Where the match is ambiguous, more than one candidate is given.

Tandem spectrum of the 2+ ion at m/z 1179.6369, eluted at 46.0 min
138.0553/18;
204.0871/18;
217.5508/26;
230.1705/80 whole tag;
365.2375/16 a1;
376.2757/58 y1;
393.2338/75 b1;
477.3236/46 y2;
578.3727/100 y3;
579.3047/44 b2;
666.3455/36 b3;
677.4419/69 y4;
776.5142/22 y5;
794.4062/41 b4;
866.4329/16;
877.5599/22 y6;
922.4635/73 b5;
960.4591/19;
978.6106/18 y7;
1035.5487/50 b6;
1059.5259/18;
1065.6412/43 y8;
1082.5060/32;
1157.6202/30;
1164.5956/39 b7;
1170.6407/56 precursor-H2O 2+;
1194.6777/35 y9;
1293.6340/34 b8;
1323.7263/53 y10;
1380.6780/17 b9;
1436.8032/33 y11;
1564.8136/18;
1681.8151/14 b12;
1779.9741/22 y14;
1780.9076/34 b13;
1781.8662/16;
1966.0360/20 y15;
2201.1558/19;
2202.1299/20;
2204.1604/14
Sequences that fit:
1. [TMT6plex]-YWSQQIEESTTVVTTK[TMT6plex] 0.99
Theoretical neutral mass: 2357.2520 Da | Intensity explained: 81% | Protein match: Keratin, type I cytoskeletal 18 (Krt18, Q5BJY9) | Position in protein: 263-278 | Taxon: Rattus norvegicus | Neutral mass: 2357.259 Da

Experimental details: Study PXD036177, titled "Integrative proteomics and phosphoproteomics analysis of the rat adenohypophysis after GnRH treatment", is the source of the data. The biological material was derived from Rattus norvegicus. Sample details: material: adenohypophysis; multiplexed conditions: negative control and GnRH (gonadorelin) treated. The proteins had been digested by trypsin. Spectra from Q Exactive HF, fragmentation method HCD.